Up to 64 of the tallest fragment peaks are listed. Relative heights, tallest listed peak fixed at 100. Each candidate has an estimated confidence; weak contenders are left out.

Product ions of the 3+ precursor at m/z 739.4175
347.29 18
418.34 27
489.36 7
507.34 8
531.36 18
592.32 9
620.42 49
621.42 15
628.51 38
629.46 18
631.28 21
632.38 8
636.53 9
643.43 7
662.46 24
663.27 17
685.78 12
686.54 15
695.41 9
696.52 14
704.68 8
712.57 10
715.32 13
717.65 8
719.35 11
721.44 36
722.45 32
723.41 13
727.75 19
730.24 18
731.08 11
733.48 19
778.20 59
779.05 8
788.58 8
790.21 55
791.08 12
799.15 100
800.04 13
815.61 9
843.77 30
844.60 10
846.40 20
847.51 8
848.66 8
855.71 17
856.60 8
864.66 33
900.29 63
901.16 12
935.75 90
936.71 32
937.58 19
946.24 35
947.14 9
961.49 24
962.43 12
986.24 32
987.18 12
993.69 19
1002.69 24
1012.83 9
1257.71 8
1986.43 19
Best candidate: VLIYMPMIPQAIIAMLATAR - secure, 99%
PTMs: none | Theoretical neutral mass: 2215.2295 Da | Precursor error: +0.5 ppm | Matched intensity: 64% | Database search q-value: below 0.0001 | Residues whose order the peaks leave open: V1-L2, M7-I8, P9-A11, A19-R20
Ion assignments: y3 (347.29), y4 (418.34), y5 (531.36), y6 (662.46), y7 (733.48), y8 (846.40), y12^2+ (628.51), y15^2+ (799.15), y16^2+ (864.66), y17^2+ (946.24), y18^2+ (1002.69), b4 (489.36), b5 (620.42), b6 (717.65), b8 (961.49), b11 (1257.71), b12^2+ (685.78), b14^2+ (778.20), b15^2+ (843.77), b16^2+ (900.29), b17^2+ (935.75), b18^2+ (986.24), y15-H2O^2+ (790.21), y16-H2O^2+ (855.71), y18-H2O^2+ (993.69), b19-H2O^2+ (1012.83), b5 M+1 (621.42), y8 M+1 (847.51), b8 M+1 (962.43)

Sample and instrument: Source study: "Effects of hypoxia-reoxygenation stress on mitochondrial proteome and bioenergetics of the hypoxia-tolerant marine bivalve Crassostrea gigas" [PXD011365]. The sample material stems from Magallana gigas. Digestion: trypsin. Expect fragment mass errors of up to 0.5 m/z.